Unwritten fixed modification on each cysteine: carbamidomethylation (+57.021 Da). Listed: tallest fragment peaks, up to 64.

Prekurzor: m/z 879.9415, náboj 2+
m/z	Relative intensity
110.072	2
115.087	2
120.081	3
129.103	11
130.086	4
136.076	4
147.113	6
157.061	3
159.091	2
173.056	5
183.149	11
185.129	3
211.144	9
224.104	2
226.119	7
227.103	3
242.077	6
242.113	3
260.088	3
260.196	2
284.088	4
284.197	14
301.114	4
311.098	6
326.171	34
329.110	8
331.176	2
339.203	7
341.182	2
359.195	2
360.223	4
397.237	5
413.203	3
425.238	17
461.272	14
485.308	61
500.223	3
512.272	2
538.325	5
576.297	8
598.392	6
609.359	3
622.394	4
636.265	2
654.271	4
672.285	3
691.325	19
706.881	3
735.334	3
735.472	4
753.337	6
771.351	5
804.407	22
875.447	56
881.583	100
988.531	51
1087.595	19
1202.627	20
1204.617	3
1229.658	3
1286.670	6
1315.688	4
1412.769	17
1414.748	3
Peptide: GDSSPLDVIAIN[+0.9840]DTGGVK
Estimated probability: 0.99
Mods: deamidation on N12; Formula: C74H123N19O30; Calculated monoisotopic mass: 1757.8683 Da; Mass error: +0.1 ppm; Matched intensity: 59%; Backbone bonds with an ion: 13 of 17; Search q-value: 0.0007; Observed mass: 1757.868 Da
Assigned peaks: 129.103 y1-H2O; 130.086 y1-NH3; 147.113 y1; 173.056 b2; 183.149 internal PL-CO; 185.129 internal IA; 211.144 internal PL; 242.077 b3-H2O; 260.088 b3; 284.197 internal VIA; 326.171 internal PLD; 329.110 b4-H2O; 360.223 y4; 413.203 internal SPLD; 425.238 internal PLDV; 461.272 y5; 538.325 internal PLDVI; 576.297 y6; 609.359 internal PLDVIA; 654.271 b7-H2O; 672.285 b7; 691.325 y7; 706.881 y14++; 753.337 b8-H2O; 771.351 b8; 804.407 y8; 875.447 y9; 988.531 y10; 1087.595 y11; 1202.627 y12; 1412.769 y14

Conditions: The sample material stems from Brachypodium distachyon. Protease: trypsin. Mass spectrometer used: Q Exactive HF. Charge deconvolution was applied to those fragments whose charge was readable.